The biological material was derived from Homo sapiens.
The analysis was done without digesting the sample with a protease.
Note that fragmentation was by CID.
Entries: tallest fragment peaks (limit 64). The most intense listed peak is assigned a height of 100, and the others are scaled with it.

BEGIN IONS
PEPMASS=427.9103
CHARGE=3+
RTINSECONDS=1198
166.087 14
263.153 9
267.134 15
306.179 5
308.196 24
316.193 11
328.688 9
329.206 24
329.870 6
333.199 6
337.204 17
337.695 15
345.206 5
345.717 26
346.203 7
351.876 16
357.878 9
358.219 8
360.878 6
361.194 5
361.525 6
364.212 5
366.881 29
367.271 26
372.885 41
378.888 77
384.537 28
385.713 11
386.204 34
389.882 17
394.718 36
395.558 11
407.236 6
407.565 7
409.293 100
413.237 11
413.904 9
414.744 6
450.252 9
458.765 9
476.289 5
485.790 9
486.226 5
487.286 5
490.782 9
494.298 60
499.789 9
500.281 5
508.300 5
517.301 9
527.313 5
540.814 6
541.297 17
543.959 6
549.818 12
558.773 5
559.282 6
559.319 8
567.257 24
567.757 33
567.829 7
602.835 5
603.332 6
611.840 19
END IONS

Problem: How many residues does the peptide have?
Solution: Its length is 10 residues.

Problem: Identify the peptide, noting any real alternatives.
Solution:
  RRFGRDKVTF: 99%

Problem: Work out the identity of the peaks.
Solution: y1 166.087, y2 267.134, y4 494.298, b4 517.301, b5++ 337.204, b6++ 394.718, b7++ 458.765, b8++ 508.300, y4-H2O 476.289, b5-NH3++ 328.688, b6-H2O++ 385.713, b6-NH3++ 386.204, b7-NH3++ 450.252, b8-NH3++ 499.789, b9-H2O++ 549.818